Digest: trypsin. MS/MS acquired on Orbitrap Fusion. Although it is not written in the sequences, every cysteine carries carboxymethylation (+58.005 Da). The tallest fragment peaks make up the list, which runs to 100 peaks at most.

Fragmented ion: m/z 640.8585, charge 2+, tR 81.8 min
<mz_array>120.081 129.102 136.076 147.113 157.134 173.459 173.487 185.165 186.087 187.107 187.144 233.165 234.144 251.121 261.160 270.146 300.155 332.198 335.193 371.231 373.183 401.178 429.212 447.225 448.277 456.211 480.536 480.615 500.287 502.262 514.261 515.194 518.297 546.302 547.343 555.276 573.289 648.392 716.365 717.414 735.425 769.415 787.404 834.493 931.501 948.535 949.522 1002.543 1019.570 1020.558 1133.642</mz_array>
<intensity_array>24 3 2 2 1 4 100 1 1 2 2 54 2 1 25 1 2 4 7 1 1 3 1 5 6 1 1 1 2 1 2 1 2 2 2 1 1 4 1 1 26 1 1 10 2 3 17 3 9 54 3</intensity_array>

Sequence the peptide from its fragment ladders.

With m/z 640.8585 and charge 2+, the precursor has a neutral mass of 1279.702 Da.

In the y series, reading runs from the C-terminus and begins at water plus a proton (19.018):
y1 147.113: +128.095 = K
y2 234.144: +87.031 = S
y3 335.193: +101.049 = T
y4 448.277: +113.084 = L/I
y5 547.343: +99.066 = V
y6 648.392: +101.049 = T
y7 735.425: +87.033 = S
y8 834.493: +99.068 = V
y9 949.522: +115.029 = possibly D
y10 1020.558: +71.036 = A
y11 1133.642: +113.084 = L/I
What is left from the last y ion to MH+: 147.07 = F

b ladder as read from the N-terminus, with a proton (1.007) as the base:
b2 261.160: +260.153 = a gap that fits F + L/I (order open)
b3 332.198: +71.038 = A
b4 447.225: +115.027 = possibly D

These steps get as far as FLA{115.027}VSTVLTSK, leaving the gaps open. L = Leu or Ile.

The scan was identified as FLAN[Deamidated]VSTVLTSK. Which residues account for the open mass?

- N[Deamidated]: calculated 115.027, observed 115.027
The whole peptide comes to 1279.702 Da, against 1279.702 measured.

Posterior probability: 0.99
Annotation: y1 = 147.113, y2 = 234.144, y3 = 335.193, y4 = 448.277, y5 = 547.343, y6 = 648.392, y7 = 735.425, y8 = 834.493, y9 = 949.522, y10 = 1020.558, y11 = 1133.642, b2 = 261.160, b3 = 332.198, b4 = 447.225, y1-H2O = 129.102, y7-H2O = 717.414, y10-H2O = 1002.543, b4-H2O = 429.212, b7-H2O = 716.365, a2 = 233.165, int(VS) = 187.107, int(LAN[Deamidated]) = 300.155, immonium F = 120.081